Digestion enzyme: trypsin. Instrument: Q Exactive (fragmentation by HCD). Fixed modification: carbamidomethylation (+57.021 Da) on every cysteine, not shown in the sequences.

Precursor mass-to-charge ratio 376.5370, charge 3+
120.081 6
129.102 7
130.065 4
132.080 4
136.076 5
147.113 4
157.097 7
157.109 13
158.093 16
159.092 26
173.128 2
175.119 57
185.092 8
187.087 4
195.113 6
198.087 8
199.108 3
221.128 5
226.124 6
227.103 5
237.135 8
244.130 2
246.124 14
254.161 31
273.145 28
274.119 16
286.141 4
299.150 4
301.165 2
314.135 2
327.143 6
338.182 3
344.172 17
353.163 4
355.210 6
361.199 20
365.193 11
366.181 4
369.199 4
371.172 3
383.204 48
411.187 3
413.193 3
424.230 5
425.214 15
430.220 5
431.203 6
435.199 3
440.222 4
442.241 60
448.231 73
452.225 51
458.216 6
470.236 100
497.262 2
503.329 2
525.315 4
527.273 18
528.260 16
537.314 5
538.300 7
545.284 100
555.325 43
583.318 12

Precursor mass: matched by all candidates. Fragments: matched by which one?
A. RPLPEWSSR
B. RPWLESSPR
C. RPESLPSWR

RPESLPSWR, listed as C. For the b and y ions, the match counts are 2 for A, 2 for B and 9 for C.

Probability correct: 0.99
Assignments: y1 +R 175.119; y2 +W 361.199; y3 +S 448.231; y4 +P 545.284; y4(2+) 273.145; b2 +RP 254.161; b3 +E 383.204; b4 +S 470.236; b5 +L 583.318; y1-H2O 157.109; y1-NH3 158.093; y2-NH3 344.172; y3-H2O 430.220; y3-NH3 431.203; y4-H2O 527.273; y4-NH3 528.260; b2-NH3 237.135; b3-H2O 365.193; b3-NH3 366.181; b4-H2O 452.225; a3 355.210; a4 442.241; a5 555.325; PS-CO internal 157.097; PS internal 185.092; PE-CO internal 199.108; PE internal 227.103; SW-CO internal 246.124; SW internal 274.119; PES internal 314.135; PSW-H2O internal 353.163; PSW internal 371.172; W immonium 159.092